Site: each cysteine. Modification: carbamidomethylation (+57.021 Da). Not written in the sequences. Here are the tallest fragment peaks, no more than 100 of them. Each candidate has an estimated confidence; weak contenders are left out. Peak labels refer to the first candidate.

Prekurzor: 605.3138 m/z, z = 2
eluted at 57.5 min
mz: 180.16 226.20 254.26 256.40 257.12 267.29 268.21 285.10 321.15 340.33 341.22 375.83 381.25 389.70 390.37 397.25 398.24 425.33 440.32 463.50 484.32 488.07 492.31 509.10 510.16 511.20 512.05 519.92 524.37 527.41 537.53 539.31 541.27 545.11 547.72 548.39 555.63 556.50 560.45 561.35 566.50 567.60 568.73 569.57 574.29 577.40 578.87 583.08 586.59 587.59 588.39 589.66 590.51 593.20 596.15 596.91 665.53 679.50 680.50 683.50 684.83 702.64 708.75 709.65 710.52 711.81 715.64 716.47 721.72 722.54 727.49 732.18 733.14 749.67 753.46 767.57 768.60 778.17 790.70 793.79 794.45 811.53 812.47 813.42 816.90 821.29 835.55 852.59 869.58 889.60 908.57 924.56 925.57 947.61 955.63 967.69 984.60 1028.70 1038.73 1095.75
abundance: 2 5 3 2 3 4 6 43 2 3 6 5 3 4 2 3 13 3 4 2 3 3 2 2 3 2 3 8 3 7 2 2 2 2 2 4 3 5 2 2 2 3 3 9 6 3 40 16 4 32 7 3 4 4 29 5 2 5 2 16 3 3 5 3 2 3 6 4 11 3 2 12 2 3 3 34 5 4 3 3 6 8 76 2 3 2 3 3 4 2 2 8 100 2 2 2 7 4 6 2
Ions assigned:
226.20	y2
341.22	y3
440.32	y4
569.57	y5
683.50	y6
812.47	y7
925.57	y8
1095.75	y10
285.10	b3
398.24	b4
527.41	b5
869.58	b8
984.60	b9
665.53	y6-H2O
794.45	y7-H2O
908.57	y8-NH3
267.29	b3-H2O
268.21	b3-NH3
381.25	b4-NH3
753.46	b7-NH3
852.59	b8-NH3
596.15	parent-H2O++
813.42	y7 isotope
Leading candidate: NGLIENEVDAK[+8.0142] (prob. 0.99)
Chemical formula: C44[13C]6H84N12[15N]2O20; Monoisotopic mass: 1208.6128 Da; Mass error: +0.2 ppm; Intensity explained: 48%

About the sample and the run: Source organism: Staphylococcus aureus subsp. aureus str. Newman. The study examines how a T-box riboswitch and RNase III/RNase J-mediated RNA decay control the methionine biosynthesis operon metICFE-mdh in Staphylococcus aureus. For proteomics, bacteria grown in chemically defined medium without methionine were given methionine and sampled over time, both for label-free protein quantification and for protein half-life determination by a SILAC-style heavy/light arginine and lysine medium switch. Cleavage enzyme: trypsin. The fragments were produced by CID. Fragments were measured at unit resolution, so match them within 0.5 m/z.